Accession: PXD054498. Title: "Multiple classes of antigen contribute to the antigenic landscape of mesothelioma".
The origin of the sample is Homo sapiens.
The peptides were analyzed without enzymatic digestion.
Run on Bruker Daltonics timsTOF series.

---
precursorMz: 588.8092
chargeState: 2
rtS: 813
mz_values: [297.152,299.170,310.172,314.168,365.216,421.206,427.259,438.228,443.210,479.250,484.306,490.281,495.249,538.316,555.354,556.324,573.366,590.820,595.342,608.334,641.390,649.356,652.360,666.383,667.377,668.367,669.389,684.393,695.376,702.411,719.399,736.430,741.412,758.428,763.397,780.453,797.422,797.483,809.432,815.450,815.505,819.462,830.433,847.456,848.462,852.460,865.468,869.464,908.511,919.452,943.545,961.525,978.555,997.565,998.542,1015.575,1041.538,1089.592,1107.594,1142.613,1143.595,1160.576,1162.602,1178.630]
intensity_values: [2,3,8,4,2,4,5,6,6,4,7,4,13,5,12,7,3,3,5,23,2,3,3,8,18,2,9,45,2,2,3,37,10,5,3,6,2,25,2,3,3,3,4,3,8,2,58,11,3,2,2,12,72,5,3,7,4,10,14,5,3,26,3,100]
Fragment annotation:
ion	m/z
b7	865.47
y5	684.39
y6	797.48
y5-NH3	667.38
y8	1089.59
y4	556.32
y3	443.21
y6-NH3	780.45
b7-H2O	847.46
y7-NH3	943.55
Hits:
#1 SEYIKLMHR (prob. 99%)
Mass error: -7.0 ppm; Matched intensity: 26%; Bonds covered: 6 of 8; Species: Homo sapiens; Residues the ladder does not order: E2-Y3, H8-R9